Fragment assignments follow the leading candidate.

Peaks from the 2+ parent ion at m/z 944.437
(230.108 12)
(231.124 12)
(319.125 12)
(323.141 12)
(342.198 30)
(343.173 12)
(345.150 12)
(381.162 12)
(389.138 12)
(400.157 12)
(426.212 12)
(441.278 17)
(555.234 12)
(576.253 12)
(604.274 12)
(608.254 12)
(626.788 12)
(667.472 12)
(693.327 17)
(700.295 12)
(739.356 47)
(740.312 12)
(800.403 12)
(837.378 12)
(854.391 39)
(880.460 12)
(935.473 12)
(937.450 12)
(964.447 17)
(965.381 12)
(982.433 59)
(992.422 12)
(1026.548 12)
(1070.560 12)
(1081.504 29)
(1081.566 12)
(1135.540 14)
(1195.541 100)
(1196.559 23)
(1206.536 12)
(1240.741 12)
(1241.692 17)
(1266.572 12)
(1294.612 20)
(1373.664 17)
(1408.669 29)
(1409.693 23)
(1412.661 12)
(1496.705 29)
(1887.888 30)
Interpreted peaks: 693.327 -> b7 | 739.356 -> y6 | 854.391 -> y7 | 982.433 -> y8 | 1081.504 -> y9 | 1195.541 -> y10 | 1294.612 -> y11 | 1408.669 -> y12
Putative peptide: TAGYSNVNVQDFSGSWR (high)
Mods: none
Molecular formula: C82H118N24O28
Calculated mass: 1886.8547 Da
Explained intensity: 36%
Backbone bonds with an ion: 7 of 16
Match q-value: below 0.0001
Measured neutral mass: 1886.859 Da

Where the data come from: The sample originates from Oncorhynchus mykiss. Experimental condition: material: posterior intestinal mucosa; treatment: Yersinia ruckeri biotype 1 (CSF007-82) bath exposure; time: 3 days post exposure; extract: FASP tryptic digest. Proteins were digested with trypsin. The spectra were recorded on TripleTOF 5600.